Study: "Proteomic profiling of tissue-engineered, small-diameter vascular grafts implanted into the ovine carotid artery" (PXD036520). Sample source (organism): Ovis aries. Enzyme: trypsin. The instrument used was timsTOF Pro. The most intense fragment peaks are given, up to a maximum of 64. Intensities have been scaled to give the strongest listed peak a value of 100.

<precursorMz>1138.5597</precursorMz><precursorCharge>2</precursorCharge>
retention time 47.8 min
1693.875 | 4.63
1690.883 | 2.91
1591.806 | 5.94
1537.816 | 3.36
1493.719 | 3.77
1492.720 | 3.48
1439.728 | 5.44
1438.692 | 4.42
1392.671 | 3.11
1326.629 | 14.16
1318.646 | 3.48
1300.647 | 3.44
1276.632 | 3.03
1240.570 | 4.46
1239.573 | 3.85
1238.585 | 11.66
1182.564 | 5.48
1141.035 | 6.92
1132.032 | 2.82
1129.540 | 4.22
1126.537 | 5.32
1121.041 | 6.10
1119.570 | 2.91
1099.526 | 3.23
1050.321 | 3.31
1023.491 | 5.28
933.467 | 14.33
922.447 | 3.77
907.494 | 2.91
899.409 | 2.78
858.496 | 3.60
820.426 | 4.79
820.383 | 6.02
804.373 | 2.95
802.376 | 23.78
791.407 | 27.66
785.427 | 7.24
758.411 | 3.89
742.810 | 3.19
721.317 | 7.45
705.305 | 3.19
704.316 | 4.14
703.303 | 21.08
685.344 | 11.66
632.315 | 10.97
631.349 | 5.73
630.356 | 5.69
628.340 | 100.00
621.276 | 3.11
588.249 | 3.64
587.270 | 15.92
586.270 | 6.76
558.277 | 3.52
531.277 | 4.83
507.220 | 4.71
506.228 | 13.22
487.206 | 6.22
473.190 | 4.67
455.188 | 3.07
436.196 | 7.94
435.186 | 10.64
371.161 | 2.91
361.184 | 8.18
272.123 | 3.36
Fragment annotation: 531.28 y4, 632.32 y5, 858.50 y7, 1276.63 y11, 1492.72 y13, 1591.81 y14, 1690.88 y15, 487.21 b4, 586.27 b5, 685.34 b6, 558.28 a5, 1129.54 parent-H2O 2+, 1493.72 y13 isotope
Rank 1: IEEDVVVTDTGMELLTC(+57.02)VPR, 90%
Modifications: carbamidomethylation on C17; Molecular formula: C96H162N24O35S2; Calculated mass: 2275.1076 Da; Mass error: -1.2 ppm; Explained intensity: 14%; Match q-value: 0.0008